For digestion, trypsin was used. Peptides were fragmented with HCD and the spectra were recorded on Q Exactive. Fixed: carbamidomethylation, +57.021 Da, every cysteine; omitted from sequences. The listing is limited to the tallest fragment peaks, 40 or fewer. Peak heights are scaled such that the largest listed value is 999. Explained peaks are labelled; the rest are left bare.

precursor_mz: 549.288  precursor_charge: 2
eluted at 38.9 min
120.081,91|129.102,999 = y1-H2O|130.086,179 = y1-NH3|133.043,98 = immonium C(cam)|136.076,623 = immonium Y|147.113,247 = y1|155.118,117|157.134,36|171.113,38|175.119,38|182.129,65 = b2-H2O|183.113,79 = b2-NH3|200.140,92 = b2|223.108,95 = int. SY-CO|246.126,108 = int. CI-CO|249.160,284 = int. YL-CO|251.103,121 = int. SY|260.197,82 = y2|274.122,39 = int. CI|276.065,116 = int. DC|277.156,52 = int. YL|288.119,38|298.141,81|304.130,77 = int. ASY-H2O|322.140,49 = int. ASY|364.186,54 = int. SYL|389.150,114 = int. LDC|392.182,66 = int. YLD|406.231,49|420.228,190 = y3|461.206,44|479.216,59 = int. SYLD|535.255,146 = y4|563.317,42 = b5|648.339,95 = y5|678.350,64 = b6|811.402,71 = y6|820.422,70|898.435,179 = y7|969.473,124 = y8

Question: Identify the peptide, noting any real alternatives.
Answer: KASYLDCIK [firm, 99%]

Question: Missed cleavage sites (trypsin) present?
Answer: Cleavage was missed after K1, for a total of 1.

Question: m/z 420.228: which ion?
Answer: Ion y3 is the peak at m/z 420.228: the last 3 residues (CIK), charge 1+.

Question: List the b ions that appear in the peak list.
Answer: b2, b5 and b6.